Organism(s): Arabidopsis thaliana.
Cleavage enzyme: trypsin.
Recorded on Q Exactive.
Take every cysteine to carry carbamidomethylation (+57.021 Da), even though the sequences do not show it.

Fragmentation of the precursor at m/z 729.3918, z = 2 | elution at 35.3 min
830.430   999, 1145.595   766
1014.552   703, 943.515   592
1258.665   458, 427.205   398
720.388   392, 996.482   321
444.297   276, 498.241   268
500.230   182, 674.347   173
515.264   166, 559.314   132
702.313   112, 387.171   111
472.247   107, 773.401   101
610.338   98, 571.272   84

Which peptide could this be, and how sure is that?
1. QAIMAIGVDDIPSK (very high)

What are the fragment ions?
m/z 559.31: y5
m/z 674.35: y6
m/z 773.40: y7
m/z 830.43: y8
m/z 943.52: y9
m/z 1014.55: y10
m/z 1145.60: y11
m/z 1258.67: y12
m/z 515.26: b5
m/z 427.21: b4-NH3
m/z 498.24: b5-NH3
m/z 610.34: b6-H2O
m/z 996.48: b10-H2O
m/z 720.39: precursor-H2O^2+

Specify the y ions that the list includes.
y5, y6, y7, y8, y9, y10, y11 and y12.

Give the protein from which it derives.
D-3-phosphoglycerate dehydrogenase 1, chloroplastic (PGDH1, O49485), residues 570 to 583 (shared; other genes: 1).

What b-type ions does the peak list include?
b5.